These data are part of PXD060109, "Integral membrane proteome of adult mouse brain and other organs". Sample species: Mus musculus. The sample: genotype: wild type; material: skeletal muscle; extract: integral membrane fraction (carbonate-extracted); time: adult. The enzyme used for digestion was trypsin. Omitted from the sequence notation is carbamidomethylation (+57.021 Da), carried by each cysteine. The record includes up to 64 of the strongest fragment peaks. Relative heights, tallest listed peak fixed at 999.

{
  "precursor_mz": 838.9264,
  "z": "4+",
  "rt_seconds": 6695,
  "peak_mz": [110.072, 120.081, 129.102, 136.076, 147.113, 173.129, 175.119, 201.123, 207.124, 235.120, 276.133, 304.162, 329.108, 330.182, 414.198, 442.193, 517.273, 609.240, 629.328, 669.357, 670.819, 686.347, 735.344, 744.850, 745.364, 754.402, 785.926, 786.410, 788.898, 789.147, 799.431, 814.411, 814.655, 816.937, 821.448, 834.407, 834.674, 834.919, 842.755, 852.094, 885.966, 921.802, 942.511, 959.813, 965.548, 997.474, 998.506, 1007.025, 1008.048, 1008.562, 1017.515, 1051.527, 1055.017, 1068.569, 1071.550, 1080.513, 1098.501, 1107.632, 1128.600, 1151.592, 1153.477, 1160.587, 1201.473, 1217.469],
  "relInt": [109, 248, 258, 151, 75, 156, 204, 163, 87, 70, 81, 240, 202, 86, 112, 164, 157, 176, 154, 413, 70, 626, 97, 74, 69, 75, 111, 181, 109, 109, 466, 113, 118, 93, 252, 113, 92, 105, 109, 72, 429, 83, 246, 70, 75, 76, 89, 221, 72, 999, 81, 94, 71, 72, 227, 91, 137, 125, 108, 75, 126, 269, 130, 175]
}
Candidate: VTFQDKDYTIEEIEAGRLPNPHLGPVEER (prob. 0.99)
PTMs: none | Theoretical neutral mass: 3351.6735 Da | Precursor error: +0.9 ppm | Matched intensity: 59% | Bonds covered: 19 of 28 | Source protein: Dysferlin (Dysf, Q9ESD7) | Residues: 1731-1759 | Organism: Mus musculus | Observed mass: 3351.676 Da | Residues whose order the peaks leave open: V1-T2, F3-Q4, D5-D7, G16-R17, P19-N20, P21-H22, P25-E27
What each peak is: 175.12 -> y1 +R; 304.16 -> y2 +E; 629.33 -> y5 +PVE; 686.35 -> y6 +G; 799.43 -> y7 +L; 517.27 -> y9++ +PH; 785.93 -> y14++; 821.45 -> y15++ +A; 885.97 -> y16++ +E; 942.51 -> y17++ +I; 1007.03 -> y18++ +E; 1071.55 -> y19++ +E; 959.81 -> y25+++; 1051.53 -> y27+++ +FQ; 788.90 -> y27++++; 201.12 -> b2 +VT; 834.41 -> b7; 997.47 -> b8 +Y; 1098.50 -> b9 +T; 670.82 -> b11++ +IE; 735.34 -> b12++ +E; 998.51 -> b17++; 1055.02 -> b18++ +L; 1160.59 -> b20++ +PN; 852.09 -> b22+++ +PH; 330.18 -> b3-H2O; 1080.51 -> b9-H2O; 1151.59 -> b20-H2O++; 173.13 -> a2; 834.67 -> precursor-NH3++++; 207.12 -> PH-CO internal; 235.12 -> PH internal; 276.13 -> FQ internal; 110.07 -> imm. H; 120.08 -> imm. F; 136.08 -> imm. Y; 789.15 -> y27++++ iso1; 834.92 -> precursor-NH3++++ iso1